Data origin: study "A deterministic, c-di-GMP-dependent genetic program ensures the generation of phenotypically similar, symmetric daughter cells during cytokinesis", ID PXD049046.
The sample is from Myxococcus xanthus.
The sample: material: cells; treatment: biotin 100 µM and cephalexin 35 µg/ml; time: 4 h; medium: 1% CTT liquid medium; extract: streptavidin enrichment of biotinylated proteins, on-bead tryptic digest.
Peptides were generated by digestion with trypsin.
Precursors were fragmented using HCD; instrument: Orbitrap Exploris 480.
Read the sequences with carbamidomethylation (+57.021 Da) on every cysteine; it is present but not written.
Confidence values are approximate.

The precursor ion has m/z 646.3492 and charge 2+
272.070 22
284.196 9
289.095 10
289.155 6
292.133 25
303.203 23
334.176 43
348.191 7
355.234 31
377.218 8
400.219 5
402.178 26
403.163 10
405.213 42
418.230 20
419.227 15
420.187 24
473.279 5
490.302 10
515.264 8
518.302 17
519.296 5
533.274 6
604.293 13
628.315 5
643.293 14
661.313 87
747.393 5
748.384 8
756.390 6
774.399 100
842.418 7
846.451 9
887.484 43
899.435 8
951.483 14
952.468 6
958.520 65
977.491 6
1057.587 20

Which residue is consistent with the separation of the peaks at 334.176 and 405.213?
Measured gap 71.037 versus residue mass 71.037: a match to alanine (A).

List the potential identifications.
YAVAIIGGEN(deam)GVK, 99%

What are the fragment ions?
internal VAI at 284.20, y3 at 303.20, b3 at 334.18, internal AVAI at 355.23, a4 at 377.22, y4-H2O at 400.22, b4 at 405.21, y4 at 418.23, a5 at 490.30, b5 at 518.30, y6 at 604.29, y7 at 661.31, y8-H2O at 756.39, y8 at 774.40, y9 at 887.48, y10 at 958.52, y11 at 1057.59

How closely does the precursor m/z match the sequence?
The m/z should be 646.3483 in theory, so the error is +1.5 ppm.